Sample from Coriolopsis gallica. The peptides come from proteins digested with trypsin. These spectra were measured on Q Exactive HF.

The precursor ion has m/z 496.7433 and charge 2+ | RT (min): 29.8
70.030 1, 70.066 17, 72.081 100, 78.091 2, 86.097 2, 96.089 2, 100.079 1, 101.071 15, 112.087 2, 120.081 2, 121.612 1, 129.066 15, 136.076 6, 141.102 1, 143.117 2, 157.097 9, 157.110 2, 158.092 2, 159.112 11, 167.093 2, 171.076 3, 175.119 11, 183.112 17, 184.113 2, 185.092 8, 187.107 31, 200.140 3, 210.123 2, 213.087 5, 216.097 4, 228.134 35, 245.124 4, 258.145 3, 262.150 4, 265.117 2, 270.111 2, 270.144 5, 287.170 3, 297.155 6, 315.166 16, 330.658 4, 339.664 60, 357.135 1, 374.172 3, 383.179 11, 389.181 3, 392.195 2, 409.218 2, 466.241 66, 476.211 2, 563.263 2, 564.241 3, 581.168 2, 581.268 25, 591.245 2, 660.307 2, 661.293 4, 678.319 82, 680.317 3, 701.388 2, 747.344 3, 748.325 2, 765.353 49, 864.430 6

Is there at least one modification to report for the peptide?
None to report.

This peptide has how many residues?
The peptide has 10 residues.

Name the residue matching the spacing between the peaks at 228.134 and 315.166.
Difference 87.032, in line with serine (S) (residue mass 87.032).

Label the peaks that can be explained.
imm. P (70.066), imm. V (72.081), a2 (101.071), imm. R-NH3 (112.087), imm. F (120.081), b2 (129.066), int SP-CO (157.097), y1-H2O (157.110), y1-NH3 (158.092), int VS-CO (159.112), y1 (175.119), int SP (185.092), int VS (187.107), a3 (200.140), b3-H2O (210.123), int PD (213.087), b3 (228.134), y2-NH3 (245.124), int AVS (258.145), y2 (262.150), int PDG (270.111), a4 (287.170), b4-H2O (297.155), b4 (315.166), y6-H2O++ (330.658), y6++ (339.664), int SPDG (357.135), y7-H2O++ (374.172), y7++ (383.179), y3-NH3 (392.195), y3 (409.218), y4 (466.241), y5-H2O (563.263), y5-NH3 (564.241), y5 (581.268), y6-H2O (660.307), y6-NH3 (661.293), y6 (678.319), y7-H2O (747.344), y7-NH3 (748.325), y7 (765.353)

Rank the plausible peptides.
GAVSPDGFSR
Confidence: 0.99

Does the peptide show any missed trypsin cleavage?
Zero.

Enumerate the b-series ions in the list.
b2, b3 and b4.